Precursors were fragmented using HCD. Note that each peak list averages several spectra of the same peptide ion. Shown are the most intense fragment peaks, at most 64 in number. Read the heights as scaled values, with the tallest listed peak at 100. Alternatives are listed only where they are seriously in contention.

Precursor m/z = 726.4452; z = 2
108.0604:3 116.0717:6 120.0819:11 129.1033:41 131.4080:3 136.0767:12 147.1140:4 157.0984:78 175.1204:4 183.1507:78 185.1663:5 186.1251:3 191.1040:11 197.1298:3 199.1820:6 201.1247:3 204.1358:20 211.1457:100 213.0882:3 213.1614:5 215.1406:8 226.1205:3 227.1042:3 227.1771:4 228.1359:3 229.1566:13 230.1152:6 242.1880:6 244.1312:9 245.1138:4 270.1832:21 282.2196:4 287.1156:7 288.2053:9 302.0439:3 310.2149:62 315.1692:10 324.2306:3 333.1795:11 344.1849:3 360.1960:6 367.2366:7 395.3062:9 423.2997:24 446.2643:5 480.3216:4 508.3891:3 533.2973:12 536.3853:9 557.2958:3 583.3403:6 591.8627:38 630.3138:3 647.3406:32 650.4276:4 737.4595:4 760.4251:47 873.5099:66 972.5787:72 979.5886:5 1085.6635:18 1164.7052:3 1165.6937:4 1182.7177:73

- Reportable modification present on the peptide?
  Reportable modification: yes; carbamylation on the N-terminus.

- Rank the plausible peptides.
  (+43.01)-LIPLVILNSLEGK
Match probability: 0.99

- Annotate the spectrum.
  211.1457 int IP, 157.0984 b1, 183.1507 int IP-CO, 1182.7177 y11, 972.5787 y9, 873.5099 y8, 310.2149 int PLV, 760.4251 y7, 129.1033 a1, 591.8627 y11^2, 647.3406 y6, 423.2997 int IPLV, 270.1832 b2, 204.1358 y2, 1085.6635 y10, 533.2973 y5, 333.1795 y3, 315.1692 y3-H2O, 536.3853 int PLVIL, 367.2366 b3, 199.1820 int IL-CO, 242.1880 a2, 446.2643 y4, 185.1663 int LV-CO, 213.1614 int LV, 227.1771 int IL, 1165.6937 y11-NH3, 480.3216 b4, 147.1140 y1, 650.4276 int PLVILN, 186.1251 y2-H2O, 324.2306 int IPL, 630.3138 y6-NH3, 228.1359 int LN, 1164.7052 y11-H2O, 201.1247 int SL

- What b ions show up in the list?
  b1, b2, b3 and b4.